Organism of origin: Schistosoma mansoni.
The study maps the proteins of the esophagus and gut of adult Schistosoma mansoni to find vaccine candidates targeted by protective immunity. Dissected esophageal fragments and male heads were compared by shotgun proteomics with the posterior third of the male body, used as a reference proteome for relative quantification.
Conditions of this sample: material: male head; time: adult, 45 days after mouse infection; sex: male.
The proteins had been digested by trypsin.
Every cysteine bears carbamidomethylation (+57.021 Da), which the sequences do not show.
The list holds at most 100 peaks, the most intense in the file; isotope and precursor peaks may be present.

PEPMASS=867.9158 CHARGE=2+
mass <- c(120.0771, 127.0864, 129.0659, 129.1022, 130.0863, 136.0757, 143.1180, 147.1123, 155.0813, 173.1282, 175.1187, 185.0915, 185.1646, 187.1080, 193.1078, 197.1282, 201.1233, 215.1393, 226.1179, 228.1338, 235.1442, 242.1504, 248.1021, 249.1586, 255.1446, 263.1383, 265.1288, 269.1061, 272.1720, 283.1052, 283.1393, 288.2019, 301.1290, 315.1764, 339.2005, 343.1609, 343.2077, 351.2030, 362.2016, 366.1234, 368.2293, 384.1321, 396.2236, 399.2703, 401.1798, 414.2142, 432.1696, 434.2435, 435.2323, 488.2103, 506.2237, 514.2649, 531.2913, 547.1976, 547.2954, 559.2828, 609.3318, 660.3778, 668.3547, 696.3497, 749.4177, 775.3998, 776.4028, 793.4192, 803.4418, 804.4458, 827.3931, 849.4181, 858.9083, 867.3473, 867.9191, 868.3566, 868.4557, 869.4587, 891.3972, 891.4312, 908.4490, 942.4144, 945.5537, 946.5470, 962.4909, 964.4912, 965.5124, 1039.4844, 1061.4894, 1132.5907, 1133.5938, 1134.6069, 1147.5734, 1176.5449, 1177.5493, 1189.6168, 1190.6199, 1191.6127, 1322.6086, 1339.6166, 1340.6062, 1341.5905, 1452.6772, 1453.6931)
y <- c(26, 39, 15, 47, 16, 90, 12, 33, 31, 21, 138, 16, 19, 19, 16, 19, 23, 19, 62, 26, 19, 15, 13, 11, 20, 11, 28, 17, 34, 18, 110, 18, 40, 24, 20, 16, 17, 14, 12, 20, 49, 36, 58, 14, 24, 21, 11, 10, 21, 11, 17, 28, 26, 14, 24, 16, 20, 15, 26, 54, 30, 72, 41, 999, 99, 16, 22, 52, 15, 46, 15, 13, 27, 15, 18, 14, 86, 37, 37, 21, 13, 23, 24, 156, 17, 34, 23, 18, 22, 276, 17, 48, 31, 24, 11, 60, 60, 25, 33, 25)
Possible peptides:
#1 GPQLYHMDPSGTYIR (0.99)
Modifications: none
Chemical formula: C77H115N21O23S
Monoisotopic mass: 1733.8195 Da
Precursor error: -1.4 ppm
Explained intensity: 64%
Backbone bonds with an ion: 10 of 14
Observed mass: 1733.817 Da
Annotated peaks: {"175.1187": "y1", "288.2019": "y2", "609.3318": "y5", "793.4192": "y7", "908.4490": "y8", "1176.5449": "y10", "1339.6166": "y11", "1452.6772": "y12", "155.0813": "b2", "283.1393": "b3", "396.2236": "b4", "559.2828": "b5", "696.3497": "b6", "827.3931": "b7", "942.4144": "b8", "434.2435": "y3-NH3", "775.3998": "y7-H2O", "891.4312": "y8-NH3", "265.1288": "b3-H2O", "127.0864": "a2", "255.1446": "a3", "368.2293": "a4", "531.2913": "a5", "668.3547": "a6", "858.9083": "prec-H2O^2", "867.9191": "prec^2", "185.0915": "internal-PS", "226.1179": "internal-PQ", "242.1504": "internal-QL", "269.1061": "internal-HM", "301.1290": "internal-YH", "339.2005": "internal-PQL", "343.1609": "internal-PSGT", "384.1321": "internal-HMD", "414.2142": "internal-LYH", "432.1696": "internal-YHM", "506.2237": "internal-PSGTY", "547.1976": "internal-YHMD", "136.0757": "immonium Y", "776.4028": "y7-H2O 13C", "1177.5493": "y10 13C", "1453.6931": "y12 13C"}